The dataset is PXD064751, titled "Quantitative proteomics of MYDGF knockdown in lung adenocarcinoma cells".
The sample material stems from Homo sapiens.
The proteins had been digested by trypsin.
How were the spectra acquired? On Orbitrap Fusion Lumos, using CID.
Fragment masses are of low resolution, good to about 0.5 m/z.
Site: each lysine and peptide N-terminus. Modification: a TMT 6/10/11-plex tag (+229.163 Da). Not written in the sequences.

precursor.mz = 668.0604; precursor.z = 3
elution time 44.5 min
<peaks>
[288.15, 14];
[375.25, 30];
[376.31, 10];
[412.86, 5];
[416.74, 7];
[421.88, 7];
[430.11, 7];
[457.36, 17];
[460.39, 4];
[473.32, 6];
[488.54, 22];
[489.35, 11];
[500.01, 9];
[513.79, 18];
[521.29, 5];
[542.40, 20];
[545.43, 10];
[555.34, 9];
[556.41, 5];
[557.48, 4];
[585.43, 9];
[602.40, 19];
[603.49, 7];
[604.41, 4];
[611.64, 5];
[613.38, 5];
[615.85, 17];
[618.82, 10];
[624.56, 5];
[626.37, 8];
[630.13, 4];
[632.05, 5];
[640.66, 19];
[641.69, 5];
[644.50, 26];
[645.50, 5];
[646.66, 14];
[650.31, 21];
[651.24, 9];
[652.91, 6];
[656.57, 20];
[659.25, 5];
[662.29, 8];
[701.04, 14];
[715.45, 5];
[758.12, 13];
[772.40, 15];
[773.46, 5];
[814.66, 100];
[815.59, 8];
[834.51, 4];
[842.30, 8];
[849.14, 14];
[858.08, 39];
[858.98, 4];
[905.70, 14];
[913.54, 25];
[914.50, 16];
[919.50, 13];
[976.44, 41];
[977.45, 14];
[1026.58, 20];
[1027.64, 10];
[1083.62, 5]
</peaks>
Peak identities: 288.15 [y2 +IR]; 375.25 [y3 +S]; 602.40 [y5 +NL]; 715.45 [y6 +L]; 772.40 [y7 +G]; 919.50 [y8 +M(+15.99)]; 460.39 [y8 2+]; 976.44 [y9 +G]; 545.43 [y10 2+ +I]; 555.34 [b3 +ILV]; 626.37 [b4 +A]; 913.54 [b7 +TDA]; 457.36 [b7 2+]; 1026.58 [b8 +I]; 513.79 [b8 2+]; 1083.62 [b9 +G]; 542.40 [b9 2+]; 615.85 [b10 2+ +M(+15.99)]; 644.50 [b11 2+ +G]; 701.04 [b12 2+ +L]; 758.12 [b13 2+ +N]; 814.66 [b14 2+ +L]; 858.08 [b15 2+ +S]; 849.14 [b15-H2O 2+]; 905.70 [b16-H2O 2+]; 376.31 [y3 isotope]; 603.49 [y5 isotope]; 773.46 [y7 isotope]; 977.45 [y9 isotope]; 1027.64 [b8 isotope]
Top candidate: ILVATDAIGM(+15.99)GLNLSIR
Estimated probability: 99%
Not ruled out: nothing close
PTMs: oxidation on M10; Elemental formula: C85[13C]4H157N22[15N]O26S; Mass error: +4.9 ppm; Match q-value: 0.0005; Protein: ATP-dependent RNA helicase SUPV3L1, mitochondrial (SUPV3L1, Q8IYB8); Position in protein: 420-436; Taxon: Homo sapiens; Measured neutral mass: 2001.159 Da; Order not fixed by the main ion series: I1-V3, T5-A7, I16-R17